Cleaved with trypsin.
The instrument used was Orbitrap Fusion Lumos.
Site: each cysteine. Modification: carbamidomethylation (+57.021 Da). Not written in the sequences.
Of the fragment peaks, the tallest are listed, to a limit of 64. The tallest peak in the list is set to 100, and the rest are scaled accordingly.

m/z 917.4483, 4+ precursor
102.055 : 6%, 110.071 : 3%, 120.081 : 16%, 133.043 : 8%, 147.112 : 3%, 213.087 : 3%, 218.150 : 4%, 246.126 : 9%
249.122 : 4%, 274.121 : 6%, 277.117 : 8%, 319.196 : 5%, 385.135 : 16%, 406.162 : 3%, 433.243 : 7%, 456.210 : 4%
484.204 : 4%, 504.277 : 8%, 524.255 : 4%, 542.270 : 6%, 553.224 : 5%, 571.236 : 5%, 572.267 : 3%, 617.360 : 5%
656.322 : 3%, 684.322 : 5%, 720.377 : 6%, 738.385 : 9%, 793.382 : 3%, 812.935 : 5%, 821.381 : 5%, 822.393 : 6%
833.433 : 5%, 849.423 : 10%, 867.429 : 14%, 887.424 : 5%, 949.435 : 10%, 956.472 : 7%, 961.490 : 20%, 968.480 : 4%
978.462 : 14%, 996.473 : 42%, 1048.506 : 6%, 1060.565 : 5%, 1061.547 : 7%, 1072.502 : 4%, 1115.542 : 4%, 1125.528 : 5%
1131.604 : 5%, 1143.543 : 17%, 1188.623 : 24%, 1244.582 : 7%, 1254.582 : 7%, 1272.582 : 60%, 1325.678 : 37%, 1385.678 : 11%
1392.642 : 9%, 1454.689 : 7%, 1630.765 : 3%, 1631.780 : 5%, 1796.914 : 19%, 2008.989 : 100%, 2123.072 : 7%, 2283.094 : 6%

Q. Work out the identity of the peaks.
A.
y1 +K: 147.11
y2 +A: 218.15
y3 +T: 319.20
y4 +N: 433.24
y5 +A: 504.28
y6 +L: 617.36
y8 +SE: 833.43
y10 +GA: 961.49
y11 +V: 1060.57
y12 +A: 1131.60
y13 +G: 1188.62
y14 +H: 1325.68
y17²⁺ +VSI: 812.94
y19 +GD: 1796.91
y20²⁺ +D: 956.47
y21 +P: 2008.99
y22²⁺ +L: 1061.55
b5: 542.27
b7 +PV: 738.39
b8 +E: 867.43
b9 +E: 996.47
b10 +F: 1143.54
b11 +E: 1272.58
b12 +L: 1385.68
b5-H2O: 524.26
b7-H2O: 720.38
b8-H2O: 849.42
b9-H2O: 978.46
b10-H2O: 1125.53
b11-H2O: 1254.58
b14-NH3²⁺: 821.38
a1: 102.06
a9: 968.48
a10: 1115.54
a11: 1244.58
PD internal: 213.09
LC-CO internal: 246.13
EF-CO internal: 249.12
LC internal: 274.12
EF internal: 277.12
PDGD internal: 385.14
EEF internal: 406.16
PDGDV internal: 484.20
PDGDVS internal: 571.24
immonium H: 110.07
immonium F: 120.08
immonium C(cam): 133.04

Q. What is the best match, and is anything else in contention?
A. EAGQRPVEEFELCLPDGDVSIHGAVGASELANTAK
Probability: 99%

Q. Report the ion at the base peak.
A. The ion observed at m/z 2008.989 is y21. It represents the last 21 residues (PDGDVSIHGAVGASELANTAK), charge 1+.

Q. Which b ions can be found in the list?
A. b5, b7, b8, b9, b10, b11 and b12.

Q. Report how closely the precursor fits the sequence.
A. Using the theoretical m/z of 917.4481, one obtains an error of +0.3 ppm.